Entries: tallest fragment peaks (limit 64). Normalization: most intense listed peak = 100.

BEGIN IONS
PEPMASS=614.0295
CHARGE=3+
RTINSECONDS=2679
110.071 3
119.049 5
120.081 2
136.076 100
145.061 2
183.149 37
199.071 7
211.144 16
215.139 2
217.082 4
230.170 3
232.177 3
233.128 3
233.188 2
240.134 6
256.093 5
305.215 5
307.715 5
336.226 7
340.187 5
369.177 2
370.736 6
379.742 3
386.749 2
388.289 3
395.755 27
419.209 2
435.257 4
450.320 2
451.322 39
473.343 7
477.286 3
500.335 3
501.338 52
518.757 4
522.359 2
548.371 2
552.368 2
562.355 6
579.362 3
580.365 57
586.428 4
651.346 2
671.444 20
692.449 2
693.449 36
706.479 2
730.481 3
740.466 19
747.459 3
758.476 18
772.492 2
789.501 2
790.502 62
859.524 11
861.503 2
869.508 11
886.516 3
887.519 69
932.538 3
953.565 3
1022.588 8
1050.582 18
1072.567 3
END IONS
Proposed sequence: [TMTpro]-PVIGSEYPLEK[TMTpro]
Match confidence: 99%
Alternatives: none in contention
Mods: a TMTpro tag on the N-terminus and a TMTpro tag on K11
Formula: C73[13C]14H140N14[15N]4O24
Calculated monoisotopic mass: 1839.0639 Da
Mass error: +1.5 ppm
Matched intensity: 86%
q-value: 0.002
Species: Mus musculus
Fragment annotation: 136.076 -> Imm-Y, 145.061 -> internal-GS, 183.149 -> internal-PL-28, 199.071 -> internal-SE-18, 211.144 -> internal-PL, 217.082 -> internal-SE, 305.215 -> intact tag, 340.187 -> internal-PLE, 386.749 -> y4-18^2, 395.755 -> y4^2, 451.322 -> y1, 473.343 -> a2, 477.286 -> y5^2, 501.338 -> b2, 562.355 -> y2-18, 580.365 -> y2, 586.428 -> a3, 671.444 -> b4, 693.449 -> y3, 730.481 -> a5, 740.466 -> b5-18, 758.476 -> b5, 772.492 -> y4-18, 790.502 -> y4, 859.524 -> a6, 869.508 -> b6-18, 887.519 -> b6, 953.565 -> y5, 1022.588 -> a7, 1050.582 -> b7

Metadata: The sample analysed here came from Mus musculus. The sample: extract: streptavidin-enriched biotinylated proteins; fraction: fraction 5. Digestion of the proteins employed trypsin. Fragmentation = HCD.